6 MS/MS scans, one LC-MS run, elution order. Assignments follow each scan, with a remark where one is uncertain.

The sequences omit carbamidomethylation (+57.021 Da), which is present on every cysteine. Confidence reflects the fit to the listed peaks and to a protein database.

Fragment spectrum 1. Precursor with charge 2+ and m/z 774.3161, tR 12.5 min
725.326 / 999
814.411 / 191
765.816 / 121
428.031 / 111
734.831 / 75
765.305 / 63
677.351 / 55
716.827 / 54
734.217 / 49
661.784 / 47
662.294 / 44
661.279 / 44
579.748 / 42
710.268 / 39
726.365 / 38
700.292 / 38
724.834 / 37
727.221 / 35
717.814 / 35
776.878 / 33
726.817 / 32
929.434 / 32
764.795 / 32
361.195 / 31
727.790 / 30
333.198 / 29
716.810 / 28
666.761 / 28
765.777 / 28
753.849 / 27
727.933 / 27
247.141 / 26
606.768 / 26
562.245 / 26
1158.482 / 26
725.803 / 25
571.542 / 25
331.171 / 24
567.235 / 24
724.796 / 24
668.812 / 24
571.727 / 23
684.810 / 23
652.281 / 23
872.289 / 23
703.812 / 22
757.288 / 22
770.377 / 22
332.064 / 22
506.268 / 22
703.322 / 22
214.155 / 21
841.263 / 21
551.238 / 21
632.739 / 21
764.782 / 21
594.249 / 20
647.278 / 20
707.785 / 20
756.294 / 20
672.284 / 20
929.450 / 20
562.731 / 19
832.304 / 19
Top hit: KYS(ph)CDHNTSLSR
Certainty: fairly confident, 90%
Not ruled out: nothing close
Fragment matches:
725.326  prec-H3PO4++
814.411  y7
765.305  prec-H2O++
677.351  y6
734.217  b5
661.784  y11-H3PO4++ isotope
661.279  y11-H3PO4++
579.748  y10-H3PO4++
710.268  y11++
929.434  y8
1158.482  y10-H3PO4

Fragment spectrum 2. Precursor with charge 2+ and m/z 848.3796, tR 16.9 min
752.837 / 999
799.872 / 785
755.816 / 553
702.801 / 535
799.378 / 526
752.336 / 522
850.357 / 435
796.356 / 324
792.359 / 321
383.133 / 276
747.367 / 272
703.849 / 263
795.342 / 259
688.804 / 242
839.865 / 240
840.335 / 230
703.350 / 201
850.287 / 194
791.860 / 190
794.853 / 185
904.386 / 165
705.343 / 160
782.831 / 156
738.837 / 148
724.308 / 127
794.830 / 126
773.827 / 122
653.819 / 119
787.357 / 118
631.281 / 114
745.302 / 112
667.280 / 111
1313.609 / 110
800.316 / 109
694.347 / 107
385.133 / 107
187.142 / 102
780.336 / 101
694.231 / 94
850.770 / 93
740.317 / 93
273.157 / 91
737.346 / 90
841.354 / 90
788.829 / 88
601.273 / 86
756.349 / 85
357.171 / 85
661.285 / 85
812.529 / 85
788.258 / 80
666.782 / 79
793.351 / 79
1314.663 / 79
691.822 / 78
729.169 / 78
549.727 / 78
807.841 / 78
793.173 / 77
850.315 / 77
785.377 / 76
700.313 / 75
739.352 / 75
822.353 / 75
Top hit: SKS(ph)PPKSPEEEGAVSS
Certainty: leaning, 75%
Not ruled out: S(ph)KSPPKSPEEEGAVSS (doubtful, 15%)
The site of the modification is ambiguous.
Fragment matches (top candidate):
702.801  b13++
799.378  prec-H3PO4++
752.336  b14++
796.356  y15-NH3++
792.359  b7
383.133  b3
703.849  b14-H3PO4++ isotope
839.865  prec-NH3++
703.350  b14-H3PO4++
904.386  y9
653.819  b13-H3PO4++
667.280  b12++
1313.609  y13
691.822  y14-H3PO4++

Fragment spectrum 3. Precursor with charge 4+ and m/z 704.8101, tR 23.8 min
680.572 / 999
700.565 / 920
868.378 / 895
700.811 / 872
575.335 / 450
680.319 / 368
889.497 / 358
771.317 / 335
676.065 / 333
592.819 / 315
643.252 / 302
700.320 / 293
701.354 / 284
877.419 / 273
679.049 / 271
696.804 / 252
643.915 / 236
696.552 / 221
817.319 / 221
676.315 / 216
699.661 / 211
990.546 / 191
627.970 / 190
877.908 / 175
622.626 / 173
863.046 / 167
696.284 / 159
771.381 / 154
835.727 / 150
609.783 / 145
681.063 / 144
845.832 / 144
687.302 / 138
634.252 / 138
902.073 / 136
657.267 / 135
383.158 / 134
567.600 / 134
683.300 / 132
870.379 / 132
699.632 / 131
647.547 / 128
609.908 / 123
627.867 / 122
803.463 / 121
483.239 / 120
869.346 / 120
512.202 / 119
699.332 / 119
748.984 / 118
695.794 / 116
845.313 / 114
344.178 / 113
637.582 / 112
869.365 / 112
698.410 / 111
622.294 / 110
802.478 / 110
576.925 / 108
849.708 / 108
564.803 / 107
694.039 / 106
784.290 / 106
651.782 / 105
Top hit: NVGERS(ph)PDQSEHTDGHTSVQSVIEK
Certainty: fairly confident, 90%
Not ruled out: nothing close
Fragment matches:
680.572  prec-H3PO4++++ isotope
700.565  prec-NH3++++
868.378  y23+++
700.811  prec-NH3++++ isotope
575.335  y5
680.319  prec-H3PO4++++
889.497  y8
592.819  y11++
643.252  b17+++
700.320  prec-H2O++++
877.419  y16++
990.546  y9
627.970  y17+++
383.158  b4-NH3
845.313  b15++
802.478  y7

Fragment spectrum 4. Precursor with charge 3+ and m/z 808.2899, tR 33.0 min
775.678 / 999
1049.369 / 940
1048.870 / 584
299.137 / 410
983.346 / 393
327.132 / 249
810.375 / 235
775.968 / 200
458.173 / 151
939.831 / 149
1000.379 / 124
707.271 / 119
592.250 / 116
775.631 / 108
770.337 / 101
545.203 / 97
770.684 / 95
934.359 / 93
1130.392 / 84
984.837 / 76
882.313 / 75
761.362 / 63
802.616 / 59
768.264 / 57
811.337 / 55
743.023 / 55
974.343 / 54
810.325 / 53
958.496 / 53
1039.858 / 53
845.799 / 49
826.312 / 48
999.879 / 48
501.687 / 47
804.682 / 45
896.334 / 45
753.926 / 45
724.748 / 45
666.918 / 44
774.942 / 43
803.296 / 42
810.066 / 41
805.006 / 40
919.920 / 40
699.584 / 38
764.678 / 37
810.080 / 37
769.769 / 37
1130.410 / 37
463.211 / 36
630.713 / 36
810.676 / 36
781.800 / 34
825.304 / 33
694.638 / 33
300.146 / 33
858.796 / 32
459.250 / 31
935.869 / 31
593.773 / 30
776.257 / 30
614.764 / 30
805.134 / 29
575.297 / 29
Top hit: YYMSDDISRDS(ph)DGMDEQCR
Certainty: fairly confident, 90%
Not ruled out: YYMSDDIS(ph)RDSDGMDEQCR (doubtful, 5%)
The site of the modification is ambiguous.
Fragment matches (top candidate):
1049.369  y17++ isotope
1048.870  y17++
299.137  a2
983.346  y16++
327.132  b2
775.968  prec-H3PO4+++ isotope
458.173  b3
939.831  y15++
707.271  y5
592.250  y4
775.631  prec-H3PO4+++
545.203  b4
934.359  y16-H3PO4++
882.313  y14++
802.616  prec-NH3+++
768.264  y12++
974.343  y16-H2O++
1039.858  y17-H2O++
999.879  y17-H3PO4++
724.748  y11++
699.584  y17+++
1130.410  y18++
463.211  y3
858.796  b14++

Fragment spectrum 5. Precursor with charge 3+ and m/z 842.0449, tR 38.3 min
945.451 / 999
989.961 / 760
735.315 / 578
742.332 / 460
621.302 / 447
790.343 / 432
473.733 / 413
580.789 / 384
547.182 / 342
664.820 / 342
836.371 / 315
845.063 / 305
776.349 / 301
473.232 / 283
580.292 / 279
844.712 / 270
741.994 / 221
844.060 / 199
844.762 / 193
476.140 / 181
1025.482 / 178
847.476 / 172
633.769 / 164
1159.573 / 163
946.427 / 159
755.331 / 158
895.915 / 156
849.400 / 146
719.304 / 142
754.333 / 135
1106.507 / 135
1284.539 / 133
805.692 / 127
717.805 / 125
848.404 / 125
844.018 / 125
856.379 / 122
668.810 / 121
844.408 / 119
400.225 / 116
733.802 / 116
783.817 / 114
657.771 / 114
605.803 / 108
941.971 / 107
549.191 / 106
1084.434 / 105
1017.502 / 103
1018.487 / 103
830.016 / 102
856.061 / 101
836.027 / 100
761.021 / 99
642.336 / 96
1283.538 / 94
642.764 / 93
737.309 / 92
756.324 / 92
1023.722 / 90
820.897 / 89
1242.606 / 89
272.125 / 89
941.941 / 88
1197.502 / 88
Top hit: MKDCEYQQISPGAAPLPAS(ph)PGAR
Certainty: fairly confident, 90%
Not ruled out: nothing close
Fragment matches:
945.451  y9
735.315  y7
621.302  y13++
790.343  b14++
664.820  y14++
836.371  prec-NH3+++
473.232  y9++
847.476  y9-H3PO4
633.769  b10-NH3++
719.304  b12++
1284.539  b10 isotope
848.404  y8
400.225  y4
836.027  prec-H2O+++
1283.538  b10

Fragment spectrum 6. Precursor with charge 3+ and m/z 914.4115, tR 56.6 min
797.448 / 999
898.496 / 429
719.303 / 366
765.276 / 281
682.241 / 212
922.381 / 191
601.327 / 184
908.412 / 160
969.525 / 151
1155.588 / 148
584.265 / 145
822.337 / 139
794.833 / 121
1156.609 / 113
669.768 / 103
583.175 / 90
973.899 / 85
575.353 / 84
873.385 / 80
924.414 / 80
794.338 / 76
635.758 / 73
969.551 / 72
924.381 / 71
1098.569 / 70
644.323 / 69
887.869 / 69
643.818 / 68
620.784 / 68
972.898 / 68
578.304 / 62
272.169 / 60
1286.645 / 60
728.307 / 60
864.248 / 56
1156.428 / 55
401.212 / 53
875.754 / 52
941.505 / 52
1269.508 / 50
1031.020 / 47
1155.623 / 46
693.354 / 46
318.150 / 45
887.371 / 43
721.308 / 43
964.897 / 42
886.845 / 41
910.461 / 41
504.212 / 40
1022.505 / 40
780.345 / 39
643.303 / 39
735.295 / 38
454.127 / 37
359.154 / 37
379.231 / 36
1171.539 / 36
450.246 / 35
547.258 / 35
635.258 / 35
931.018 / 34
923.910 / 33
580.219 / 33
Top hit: T(ph)NSAEVT(ph)PPVLSVMGEATPVSIEPR
Certainty: tentative, 55%
Not ruled out: TNS(ph)AEVT(ph)PPVLSVMGEATPVSIEPR (tentative, 40%)
The site of the modification is ambiguous.
Fragment matches (top candidate):
797.448  y7
898.496  y8
765.276  b7-H3PO4
682.241  b6
601.327  y5
908.412  prec-H2O+++
969.525  y9
1155.588  y11
584.265  b6-H3PO4
583.175  b5
1098.569  y10
644.323  y12++ isotope
643.818  y12++
578.304  y11++
272.169  y2
1286.645  y12
1156.428  b10
401.212  y3
1269.508  b11
693.354  y13++
454.127  b4
359.154  int GEAT
1171.539  b11-H3PO4

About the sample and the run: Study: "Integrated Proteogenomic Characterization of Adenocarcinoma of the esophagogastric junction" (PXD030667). Biological source: Homo sapiens. Proteins were digested with trypsin. Tandem mass spectra were obtained on autoflex.